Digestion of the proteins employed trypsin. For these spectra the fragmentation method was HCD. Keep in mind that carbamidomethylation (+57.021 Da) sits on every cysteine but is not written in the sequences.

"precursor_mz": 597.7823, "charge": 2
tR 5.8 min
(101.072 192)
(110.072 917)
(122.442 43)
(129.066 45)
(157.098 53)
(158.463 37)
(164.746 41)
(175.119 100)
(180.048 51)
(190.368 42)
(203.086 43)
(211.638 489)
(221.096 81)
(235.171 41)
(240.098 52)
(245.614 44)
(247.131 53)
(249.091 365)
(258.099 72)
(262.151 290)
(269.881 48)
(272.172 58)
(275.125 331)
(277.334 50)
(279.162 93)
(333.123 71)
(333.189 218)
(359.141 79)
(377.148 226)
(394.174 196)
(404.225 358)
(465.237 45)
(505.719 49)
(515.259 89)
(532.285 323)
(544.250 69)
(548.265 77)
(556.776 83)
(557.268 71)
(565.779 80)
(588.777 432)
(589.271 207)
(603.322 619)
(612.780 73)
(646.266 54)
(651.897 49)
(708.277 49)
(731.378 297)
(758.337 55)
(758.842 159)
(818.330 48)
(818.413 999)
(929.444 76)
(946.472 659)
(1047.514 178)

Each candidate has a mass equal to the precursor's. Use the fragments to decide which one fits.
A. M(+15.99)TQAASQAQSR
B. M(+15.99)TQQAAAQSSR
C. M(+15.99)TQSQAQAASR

The answer is C. Matched fragment ions of the b and y series: 7 for A, 7 for B and 12 for C.

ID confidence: confident, 99%
Fragment assignments: 101.07 (Imm-Q); 175.12 (y1); 221.10 (a2); 249.09 (b2); 262.15 (y2); 333.19 (y3); 359.14 (b3-H2O); 377.15 (b3); 404.23 (y4); 515.26 (y5-NH3); 532.29 (y5); 565.78 (precursor-CH4SO++); 588.78 (precursor-H2O++); 589.27 (precursor-NH3++); 603.32 (y6); 731.38 (y7); 818.41 (y8); 929.44 (y9-NH3); 946.47 (y9); 1047.51 (y10)